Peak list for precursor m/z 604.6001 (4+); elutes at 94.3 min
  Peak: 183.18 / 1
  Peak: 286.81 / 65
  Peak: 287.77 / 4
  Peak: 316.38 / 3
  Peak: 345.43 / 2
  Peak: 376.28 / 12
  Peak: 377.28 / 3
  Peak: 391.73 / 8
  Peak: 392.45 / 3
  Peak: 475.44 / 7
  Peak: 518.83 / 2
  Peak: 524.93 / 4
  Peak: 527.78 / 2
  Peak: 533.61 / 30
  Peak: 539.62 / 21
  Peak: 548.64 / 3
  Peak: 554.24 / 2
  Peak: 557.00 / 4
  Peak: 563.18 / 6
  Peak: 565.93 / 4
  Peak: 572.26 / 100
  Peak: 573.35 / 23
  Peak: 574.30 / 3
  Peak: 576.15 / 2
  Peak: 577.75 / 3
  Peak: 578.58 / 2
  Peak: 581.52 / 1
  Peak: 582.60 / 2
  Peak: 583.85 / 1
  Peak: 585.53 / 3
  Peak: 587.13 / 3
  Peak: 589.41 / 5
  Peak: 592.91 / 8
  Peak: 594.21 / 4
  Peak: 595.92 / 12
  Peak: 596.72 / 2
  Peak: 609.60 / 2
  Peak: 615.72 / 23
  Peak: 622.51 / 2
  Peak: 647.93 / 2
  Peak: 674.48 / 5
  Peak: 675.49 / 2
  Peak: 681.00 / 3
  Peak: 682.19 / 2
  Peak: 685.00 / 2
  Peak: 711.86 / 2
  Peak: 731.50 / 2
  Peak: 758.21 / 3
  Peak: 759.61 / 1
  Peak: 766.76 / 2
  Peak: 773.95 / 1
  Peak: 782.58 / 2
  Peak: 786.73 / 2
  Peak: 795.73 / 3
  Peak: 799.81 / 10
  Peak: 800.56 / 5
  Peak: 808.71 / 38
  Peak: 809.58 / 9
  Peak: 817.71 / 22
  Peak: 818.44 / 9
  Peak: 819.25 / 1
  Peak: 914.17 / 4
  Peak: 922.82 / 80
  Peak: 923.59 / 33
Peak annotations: y(1) +K[TMT6plex] (376.28); y(2) +V (475.44); y(3) +P (572.26); y(3)^2 (286.81); y(5) +PI (782.58); y(5)^2 (391.73); b(15)^2 (817.71); b(17)^2 +PI (922.82); b(17)^3 (615.72); b(15)-18^2 (808.71); b(15)-18^3 or b(15)-17^3 (539.62); y(1)+i (377.28); y(3)+i (573.35)
Proposed peptide: LLHYLGHVMVNGPTTPIPVK[TMT6plex], probability 99%
PTMs: a TMT 6/10/11-plex tag on K20 | Theoretical neutral mass: 2414.3711 Da | Bonds covered: 4 of 19 | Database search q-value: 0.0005 | Protein match: Pyruvate carboxylase, mitochondrial (PC, P11498) | Organism: Homo sapiens | Neutral mass: 2414.371 Da

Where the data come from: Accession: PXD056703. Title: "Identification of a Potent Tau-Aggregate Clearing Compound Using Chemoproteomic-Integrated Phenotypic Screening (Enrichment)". Source species: Homo sapiens. The sample: strain: SH-SY5Y; material: cell lysate; extract: streptavidin enrichment of probe-labelled proteins. The peptides result from digestion with trypsin. Instrument: Orbitrap Fusion Lumos, CID. Low-resolution MS/MS; allow 0.5 m/z on fragment masses.